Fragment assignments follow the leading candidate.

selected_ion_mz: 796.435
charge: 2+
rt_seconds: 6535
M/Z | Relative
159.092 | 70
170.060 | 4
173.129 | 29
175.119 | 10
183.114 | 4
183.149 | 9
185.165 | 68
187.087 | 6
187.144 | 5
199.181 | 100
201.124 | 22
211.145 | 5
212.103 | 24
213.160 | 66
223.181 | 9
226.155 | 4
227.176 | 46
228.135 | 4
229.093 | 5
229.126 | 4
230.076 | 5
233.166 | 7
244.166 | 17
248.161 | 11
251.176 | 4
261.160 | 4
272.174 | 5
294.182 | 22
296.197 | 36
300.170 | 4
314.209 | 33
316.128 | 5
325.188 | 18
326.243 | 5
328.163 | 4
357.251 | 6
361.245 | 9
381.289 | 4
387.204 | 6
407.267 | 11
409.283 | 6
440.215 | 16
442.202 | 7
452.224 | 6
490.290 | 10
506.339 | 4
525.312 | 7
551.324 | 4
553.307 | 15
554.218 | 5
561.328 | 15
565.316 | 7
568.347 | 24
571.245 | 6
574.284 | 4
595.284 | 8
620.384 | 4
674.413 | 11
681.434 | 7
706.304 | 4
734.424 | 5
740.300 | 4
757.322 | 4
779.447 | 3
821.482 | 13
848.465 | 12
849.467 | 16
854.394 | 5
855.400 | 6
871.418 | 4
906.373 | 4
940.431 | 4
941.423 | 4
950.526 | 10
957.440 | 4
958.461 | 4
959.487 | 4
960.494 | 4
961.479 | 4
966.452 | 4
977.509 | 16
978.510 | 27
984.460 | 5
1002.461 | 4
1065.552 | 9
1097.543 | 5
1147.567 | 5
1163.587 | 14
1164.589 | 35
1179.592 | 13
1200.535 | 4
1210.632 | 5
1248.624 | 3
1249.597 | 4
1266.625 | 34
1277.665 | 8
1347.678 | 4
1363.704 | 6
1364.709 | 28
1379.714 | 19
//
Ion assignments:
m/z 248.16: y2
m/z 361.25: y3
m/z 490.29: y4
m/z 561.33: y5
m/z 674.41: y6
m/z 821.48: y7
m/z 950.53: y8
m/z 1065.55: y9
m/z 1179.59: y10
m/z 1266.63: y11
m/z 1379.71: y12
m/z 213.16: b2
m/z 326.24: b3
m/z 1248.62: y11-H2O
m/z 1249.60: y11-NH3
m/z 185.17: a2
Ranking:
1) VLLSNDEFLAELTK (confidence 99%)
Calculated mass: 1590.8505 Da
Intensity explained: 24%
Protein: Signal recognition particle 14 kDa protein (778480, Q0N2R9)
Protein positions: 2-15
Species: Bombyx mori
Observed mass: 1590.855 Da
Probably mixed in: LISLWENNNVIFK, 2+, precursor 795.44. Ions: b2 227.18, y2 294.18, b3 314.21, y3 407.27, y4 506.34, y5 620.38, y6 734.42, y7 848.47, y8 977.51, y9 1163.59, y11 1363.70

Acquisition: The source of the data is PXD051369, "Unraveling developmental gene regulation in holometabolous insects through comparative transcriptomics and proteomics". organism=Bombyx mori. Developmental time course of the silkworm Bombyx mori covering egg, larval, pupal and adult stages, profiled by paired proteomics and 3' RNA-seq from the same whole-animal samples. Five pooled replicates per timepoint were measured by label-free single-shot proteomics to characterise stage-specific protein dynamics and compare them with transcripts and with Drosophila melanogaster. Sample conditions: material: whole animal; time: egg, freshly laid (white); stage: egg. Proteins were digested with trypsin. Tandem mass spectra were obtained on Orbitrap Exploris 480 by means of HCD fragmentation.